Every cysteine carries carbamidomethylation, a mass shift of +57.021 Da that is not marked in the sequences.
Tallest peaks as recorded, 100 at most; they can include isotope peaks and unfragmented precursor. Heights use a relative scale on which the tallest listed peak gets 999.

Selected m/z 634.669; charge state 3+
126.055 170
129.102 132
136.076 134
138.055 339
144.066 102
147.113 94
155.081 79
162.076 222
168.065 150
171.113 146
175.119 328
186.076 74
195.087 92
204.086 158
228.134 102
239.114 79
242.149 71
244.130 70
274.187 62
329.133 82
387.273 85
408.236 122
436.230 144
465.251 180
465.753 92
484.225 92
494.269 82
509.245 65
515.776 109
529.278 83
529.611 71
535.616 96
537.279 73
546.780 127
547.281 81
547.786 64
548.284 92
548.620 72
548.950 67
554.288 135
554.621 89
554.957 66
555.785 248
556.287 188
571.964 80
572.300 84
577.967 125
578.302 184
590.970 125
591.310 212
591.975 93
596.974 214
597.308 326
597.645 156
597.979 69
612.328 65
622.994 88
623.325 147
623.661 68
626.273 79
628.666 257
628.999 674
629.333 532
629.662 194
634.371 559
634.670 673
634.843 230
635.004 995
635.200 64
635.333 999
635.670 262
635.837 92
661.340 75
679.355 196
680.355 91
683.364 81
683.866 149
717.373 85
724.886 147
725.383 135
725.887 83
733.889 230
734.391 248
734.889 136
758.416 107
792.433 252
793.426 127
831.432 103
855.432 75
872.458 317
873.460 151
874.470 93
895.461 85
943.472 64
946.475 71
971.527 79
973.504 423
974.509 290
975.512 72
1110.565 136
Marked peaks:
- b2, 171.113
- y1, 175.119
- internal GH, 195.087
- internal HT, 239.114
- b3, 242.149
- internal TAA, 244.130
- y2, 274.187
- y3, 387.273
- a5, 408.236
- b5, 436.230
- b10++, 465.251
- b10++ iso1, 465.753
- b11++, 515.776
- b6, 537.279
- y9-H2O++, 546.780
- y9-H2O++ iso1, 547.281
- y9-H2O++ iso2, 547.786
- y15+++, 554.288
- y15+++ iso1, 554.621
- y15+++ iso2, 554.957
- y9++, 555.785
- y9++ iso1, 556.287
- y16+++, 577.967
- y16+++ iso1, 578.302
- y17+++, 596.974
- y17+++ iso1, 597.308
- y17+++ iso2, 597.645
- y17+++ iso3, 597.979
- y10++, 612.328
- prec-H2O+++, 628.666
- prec-NH3+++, 628.999
- prec-NH3+++ iso1, 629.333
- prec-NH3+++ iso2, 629.662
- prec+++, 634.670
- prec+++ iso1, 635.004
- prec+++ iso2, 635.333
- prec+++ iso3, 635.670
- b8-H2O, 661.340
- b8, 679.355
- b8 iso1, 680.355
- y12++, 683.364
- y13-H2O++, 724.886
- y13-H2O++ iso1, 725.383
- y13-H2O++ iso2, 725.887
- y13++, 733.889
- y13++ iso1, 734.391
- y13++ iso2, 734.889
- y6, 758.416
- b9, 792.433
- y7-NH3, 855.432
- y7, 872.458
- y7 iso1, 873.460
- y7 iso2, 874.470
- y8, 973.504
- y8 iso1, 974.509
- y8 iso2, 975.512
- y9, 1110.565
Candidate peptides:
#1 LGAGHTAAIHTNNQELVR | 0.99
Modified residues: none
Calculated monoisotopic mass: 1900.9868 Da
Intensity explained: 69%
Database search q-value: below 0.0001
Observed mass: 1900.985 Da
Order taken from the database: G4-H5, N13-E15

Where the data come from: Sample conditions: organism: human gut microbiota; material: fecal microbes (stool). The protease used was trypsin. MS/MS on Orbitrap Fusion, fragmentation by HCD.